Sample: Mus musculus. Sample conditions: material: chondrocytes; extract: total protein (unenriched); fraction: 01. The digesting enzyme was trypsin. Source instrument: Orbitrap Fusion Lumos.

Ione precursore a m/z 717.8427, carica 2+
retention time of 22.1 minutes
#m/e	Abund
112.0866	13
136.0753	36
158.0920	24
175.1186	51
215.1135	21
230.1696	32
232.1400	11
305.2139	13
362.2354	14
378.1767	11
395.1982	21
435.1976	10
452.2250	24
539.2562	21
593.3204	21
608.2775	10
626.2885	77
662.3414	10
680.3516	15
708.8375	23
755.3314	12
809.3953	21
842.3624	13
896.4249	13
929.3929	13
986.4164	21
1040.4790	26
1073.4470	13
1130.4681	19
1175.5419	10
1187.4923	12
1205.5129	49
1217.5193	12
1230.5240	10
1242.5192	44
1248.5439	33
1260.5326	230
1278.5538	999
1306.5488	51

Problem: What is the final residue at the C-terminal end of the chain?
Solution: Arginine, i.e. R.

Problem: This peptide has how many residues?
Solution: The peptide is 12 residues long.

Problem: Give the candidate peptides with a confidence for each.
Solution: {"(+304.21)-GSGSSQ(+0.98)SSGYGR": "99%"}

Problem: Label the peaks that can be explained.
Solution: 112.0866: Imm-R-NH3, 136.0753: Imm-Y, 158.0920: y1-NH3, 175.1186: y1, 215.1135: y2-NH3, 232.1400: y2, 305.2139: whole tag, 362.2354: b1, 435.1976: y4-NH3, 452.2250: y4, 539.2562: y5, 593.3204: b4, 608.2775: y6-H2O, 626.2885: y6, 662.3414: b5-H2O, 680.3516: b5, 708.8375: prec-H2O++, 755.3314: y7, 809.3953: b6, 842.3624: y8, 896.4249: b7, 929.3929: y9, 986.4164: y10, 1040.4790: b9, 1073.4470: y11

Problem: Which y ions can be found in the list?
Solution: y1, y2, y4, y5, y6, y7, y8, y9, y10 and y11.

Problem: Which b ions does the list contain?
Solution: b1, b4, b5, b6, b7 and b9.

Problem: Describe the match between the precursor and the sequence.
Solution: Since the calculated m/z is 717.8426, the error works out to +0.1 ppm.